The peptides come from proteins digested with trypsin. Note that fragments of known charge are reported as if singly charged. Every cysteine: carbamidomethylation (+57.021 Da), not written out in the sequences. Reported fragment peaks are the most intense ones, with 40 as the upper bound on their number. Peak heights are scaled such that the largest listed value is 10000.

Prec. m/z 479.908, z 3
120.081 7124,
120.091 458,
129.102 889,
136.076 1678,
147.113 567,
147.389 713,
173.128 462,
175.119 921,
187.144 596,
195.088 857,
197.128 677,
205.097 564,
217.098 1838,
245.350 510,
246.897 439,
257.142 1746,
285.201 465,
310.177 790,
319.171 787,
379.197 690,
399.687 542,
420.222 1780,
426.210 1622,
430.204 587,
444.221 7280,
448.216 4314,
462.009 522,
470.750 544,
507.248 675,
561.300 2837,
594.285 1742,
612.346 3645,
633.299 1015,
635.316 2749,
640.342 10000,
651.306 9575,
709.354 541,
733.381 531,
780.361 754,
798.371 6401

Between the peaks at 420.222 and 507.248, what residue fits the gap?
gap=87.026; residue=serine (S); residue mass=87.032

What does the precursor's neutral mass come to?
Evaluating 3 × (m/z − 1.00728) gives 1436.702 Da.

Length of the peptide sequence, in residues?
14 amino acid residues.

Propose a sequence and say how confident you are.
  RGETPVFGSSSASR (secure, 99%)

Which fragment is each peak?
  640.342 b6
  651.306 y7
  444.221 b4
  120.081 F immonium
  798.371 y8
  612.346 a6
  420.222 y4
  594.285 y6
  426.210 b4-H2O
  633.299 y7-H2O
  175.119 y1
  780.361 y8-H2O
  197.128 int PV
  507.248 y5
  205.097 int FG
  399.687 y8(2+)